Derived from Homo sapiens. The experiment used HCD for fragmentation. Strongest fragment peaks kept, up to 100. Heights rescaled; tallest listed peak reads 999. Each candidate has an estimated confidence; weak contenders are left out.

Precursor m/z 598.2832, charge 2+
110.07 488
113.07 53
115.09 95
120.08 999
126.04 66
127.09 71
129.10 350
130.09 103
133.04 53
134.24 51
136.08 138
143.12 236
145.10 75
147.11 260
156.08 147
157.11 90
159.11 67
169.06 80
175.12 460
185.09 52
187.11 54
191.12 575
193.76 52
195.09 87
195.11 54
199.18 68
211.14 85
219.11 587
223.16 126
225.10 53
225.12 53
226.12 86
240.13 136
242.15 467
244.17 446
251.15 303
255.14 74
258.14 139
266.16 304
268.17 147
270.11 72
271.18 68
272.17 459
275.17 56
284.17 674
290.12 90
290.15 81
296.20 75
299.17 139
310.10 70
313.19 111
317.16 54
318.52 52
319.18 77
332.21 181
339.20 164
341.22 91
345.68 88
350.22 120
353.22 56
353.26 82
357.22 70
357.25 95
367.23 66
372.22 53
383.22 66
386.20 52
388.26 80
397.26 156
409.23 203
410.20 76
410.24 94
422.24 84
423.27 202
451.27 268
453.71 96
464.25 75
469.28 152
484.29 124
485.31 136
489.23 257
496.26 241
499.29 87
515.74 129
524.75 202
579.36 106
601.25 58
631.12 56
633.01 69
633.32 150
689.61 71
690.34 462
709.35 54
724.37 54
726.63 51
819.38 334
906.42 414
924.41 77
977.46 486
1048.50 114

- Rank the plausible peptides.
  FAASEGHSHPR (secure, 99%)

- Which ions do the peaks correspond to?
  y1 +R = 175.12; y2 +P = 272.17; y3 +H = 409.23; y4 +S = 496.26; y5 +H = 633.32; y5²⁺ = 317.16; y6 +G = 690.34; y6²⁺ = 345.68; y7 +E = 819.38; y7²⁺ = 410.20; y8 +S = 906.42; y8²⁺ = 453.71; y9 +A = 977.46; y9²⁺ = 489.23; y10 +A = 1048.50; y10²⁺ = 524.75; b2 +FA = 219.11; b3 +A = 290.15; y1-H2O = 157.11; y2-NH3 = 255.14; y10-H2O²⁺ = 515.74; a2 = 191.12; internal GH = 195.09; internal HS = 225.10; imm. H = 110.07; imm. F = 120.08

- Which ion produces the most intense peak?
  That's imm. F at m/z 120.08, in other words the immonium ion of phenylalanine.

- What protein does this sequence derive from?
  Protein lin-7 homolog A (LIN7A, O14910), residues 97 to 107 (other genes whose proteins hold it: 1).

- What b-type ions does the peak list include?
  b2 and b3.

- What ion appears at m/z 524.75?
  m/z 524.75 is y10²⁺: the last 10 residues (AASEGHSHPR), charge 2+.